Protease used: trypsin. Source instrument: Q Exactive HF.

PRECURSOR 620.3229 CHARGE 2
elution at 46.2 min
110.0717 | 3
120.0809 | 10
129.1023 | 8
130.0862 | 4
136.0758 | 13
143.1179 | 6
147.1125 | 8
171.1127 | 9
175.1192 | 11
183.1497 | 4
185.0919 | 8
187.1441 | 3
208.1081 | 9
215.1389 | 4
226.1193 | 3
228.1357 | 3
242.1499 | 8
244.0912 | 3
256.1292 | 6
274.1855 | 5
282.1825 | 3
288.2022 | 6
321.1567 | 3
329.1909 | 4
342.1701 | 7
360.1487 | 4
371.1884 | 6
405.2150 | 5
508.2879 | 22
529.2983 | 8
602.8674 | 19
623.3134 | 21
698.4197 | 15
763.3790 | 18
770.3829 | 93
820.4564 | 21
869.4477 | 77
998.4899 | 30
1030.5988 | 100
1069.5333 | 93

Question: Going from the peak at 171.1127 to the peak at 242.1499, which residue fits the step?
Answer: The gap is 71.0372, which matches alanine (A), residue mass 71.0371.

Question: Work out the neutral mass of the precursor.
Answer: Take the m/z, subtract 1.00728, multiply what remains by 2, and you get 1238.631 Da.

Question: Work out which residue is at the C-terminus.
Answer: Arginine, symbol R.

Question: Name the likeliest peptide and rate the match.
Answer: AVAEVFDAVYR
Match confidence: very high

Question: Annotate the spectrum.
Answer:
mz,ion
1069.5333,y9
770.3829,y6
869.4477,y7
998.4899,y8
508.2879,y4
623.3134,y5
136.0758,immonium Y
175.1192,y1
120.0809,immonium F
171.1127,b2
242.1499,b3
371.1884,b4
143.1179,a2
321.1567,y2-NH3

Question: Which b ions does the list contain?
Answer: b2, b3 and b4.

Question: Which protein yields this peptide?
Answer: Selenoprotein O (CHLRE_02g108250v5, A0A2K3E2T3), residues 398 to 408.

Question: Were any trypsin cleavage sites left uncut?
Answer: Count: 0.